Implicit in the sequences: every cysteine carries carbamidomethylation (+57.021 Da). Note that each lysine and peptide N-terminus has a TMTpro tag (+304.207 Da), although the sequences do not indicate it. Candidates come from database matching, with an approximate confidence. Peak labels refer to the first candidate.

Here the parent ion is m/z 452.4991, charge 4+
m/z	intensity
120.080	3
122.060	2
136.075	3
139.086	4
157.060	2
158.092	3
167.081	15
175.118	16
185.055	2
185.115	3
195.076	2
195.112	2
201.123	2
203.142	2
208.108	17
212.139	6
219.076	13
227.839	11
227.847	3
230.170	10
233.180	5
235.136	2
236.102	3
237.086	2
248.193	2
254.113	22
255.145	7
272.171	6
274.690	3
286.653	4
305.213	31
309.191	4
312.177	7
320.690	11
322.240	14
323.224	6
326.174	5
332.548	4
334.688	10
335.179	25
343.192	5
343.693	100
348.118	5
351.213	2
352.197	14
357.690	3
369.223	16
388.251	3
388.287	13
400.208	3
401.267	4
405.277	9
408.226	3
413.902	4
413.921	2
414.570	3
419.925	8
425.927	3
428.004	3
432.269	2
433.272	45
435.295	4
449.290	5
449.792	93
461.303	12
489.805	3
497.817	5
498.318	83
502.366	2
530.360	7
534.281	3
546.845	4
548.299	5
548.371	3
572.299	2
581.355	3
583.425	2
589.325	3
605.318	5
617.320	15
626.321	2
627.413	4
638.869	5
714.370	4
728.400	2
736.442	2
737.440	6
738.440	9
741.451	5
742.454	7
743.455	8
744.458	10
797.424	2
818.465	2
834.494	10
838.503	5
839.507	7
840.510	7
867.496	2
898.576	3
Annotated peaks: 175.118 = y1 +R; 272.171 = y2 +P; 369.223 = y3 +P; 185.115 = y3²⁺; 401.267 = y4²⁺ +K; 898.576 = y5 +P; 449.792 = y5²⁺; 498.318 = y6²⁺ +P; 332.548 = y6³⁺; 546.845 = y7²⁺ +P; 433.272 = b1 +Q; 548.299 = b2 +D; 158.092 = y1-NH3; 255.145 = y2-NH3; 351.213 = y3-H2O; 352.197 = y3-NH3; 489.805 = y6-NH3²⁺; 581.355 = y8-H3PO4²⁺; 638.869 = y9-H3PO4²⁺; 617.320 = b3-H3PO4; 714.370 = b4-H3PO4; 405.277 = a1; 428.004 = precursor-H3PO4⁴⁺; 627.413 = internal-PPK; 305.213 = intact tag
Match: QDS(ph)PPPKPPR
Assignment confidence: very strong, 99%
Next best: nothing close
Theoretical neutral mass: 1805.9686 Da
Precursor error: -0.7 ppm
Intensity explained: 43%
Source protein: Tyrosine-protein phosphatase non-receptor type 12 (PTPN12, Q05209)
Protein positions: 330-339
Precursor neutral mass: 1805.967 Da

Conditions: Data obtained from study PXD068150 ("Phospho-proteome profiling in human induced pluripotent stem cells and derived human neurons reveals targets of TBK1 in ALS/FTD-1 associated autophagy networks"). The sample was taken from Homo sapiens. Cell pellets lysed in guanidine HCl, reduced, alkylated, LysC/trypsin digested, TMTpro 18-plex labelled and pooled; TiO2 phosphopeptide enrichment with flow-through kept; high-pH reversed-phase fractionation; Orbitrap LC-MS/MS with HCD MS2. Sample conditions: method: TMTpro 18-plex, Orbitrap HCD MS2. The peptides come from proteins digested with trypsin. Frag. method: HCD.